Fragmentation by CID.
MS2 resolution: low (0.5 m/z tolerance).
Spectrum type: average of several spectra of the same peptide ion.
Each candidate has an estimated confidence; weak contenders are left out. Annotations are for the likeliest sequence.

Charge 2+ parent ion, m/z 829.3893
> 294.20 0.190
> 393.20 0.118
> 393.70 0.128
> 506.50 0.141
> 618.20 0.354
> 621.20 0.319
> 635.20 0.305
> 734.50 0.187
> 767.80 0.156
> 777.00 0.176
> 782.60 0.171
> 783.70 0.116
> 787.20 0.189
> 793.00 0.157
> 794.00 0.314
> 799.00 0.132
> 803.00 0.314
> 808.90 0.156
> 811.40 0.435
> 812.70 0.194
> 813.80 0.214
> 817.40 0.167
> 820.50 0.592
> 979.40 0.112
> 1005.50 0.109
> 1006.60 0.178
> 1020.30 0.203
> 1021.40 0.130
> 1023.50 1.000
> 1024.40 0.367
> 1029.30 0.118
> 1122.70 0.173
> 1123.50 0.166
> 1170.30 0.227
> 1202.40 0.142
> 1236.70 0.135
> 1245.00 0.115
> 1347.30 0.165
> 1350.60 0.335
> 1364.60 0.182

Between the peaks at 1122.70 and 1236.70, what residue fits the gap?
Gap: 114.00 | Match: asparagine (N) | Residue mass: 114.04

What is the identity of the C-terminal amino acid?
Lysine (K).

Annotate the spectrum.
294.20,y2 +FK
393.20,y3 +V
506.50,y4 +L
621.20,y5 +D
734.50,y6 +L
1023.50,y8 +C(+57.02)E
1122.70,y9 +V
1236.70,y10 +N
1350.60,y11 +N
635.20,b5
1364.60,b11
1005.50,y8-H2O
618.20,b5-NH3
1020.30,b8-NH3
820.50,prec-H2O++
1021.40,b8-NH3 13C
1024.40,y8 13C

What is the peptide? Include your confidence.
- C(+57.02)FNNVC(+57.02)ELDLVFK, 99%